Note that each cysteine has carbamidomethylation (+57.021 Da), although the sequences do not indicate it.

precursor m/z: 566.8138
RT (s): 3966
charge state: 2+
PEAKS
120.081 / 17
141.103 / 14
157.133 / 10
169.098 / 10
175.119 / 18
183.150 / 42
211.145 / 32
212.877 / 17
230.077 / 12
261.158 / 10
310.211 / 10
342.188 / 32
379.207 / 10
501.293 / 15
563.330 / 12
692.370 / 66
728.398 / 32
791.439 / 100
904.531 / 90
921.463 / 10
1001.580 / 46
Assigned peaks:
175.12,y1
563.33,y4
692.37,y5
791.44,y6
904.53,y7
1001.58,y8
501.29,y8++
342.19,b3
183.15,int(PL-CO)
211.15,int(PL)
261.16,int(FL)
310.21,int(PLV)
120.08,imm F
Putative IDs:
1. MPLVEQFLR - confident, 99%
Formula: C52H85N13O13S
Error: +1.8 ppm
Share of listed intensity explained: 81%
Bond coverage: 6 of 8
Source protein: Xth-2, exodeoxyribonuclease III (xth-2, Q57AQ1)
Location: 17-25
Measured neutral mass: 1131.613 Da

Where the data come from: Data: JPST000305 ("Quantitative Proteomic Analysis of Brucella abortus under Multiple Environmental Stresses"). The sample material stems from Brucella abortus. Conditions of this sample: strain: 104-M; material: cells. Proteins were cut into peptides with trypsin. MS/MS acquired on Q Exactive.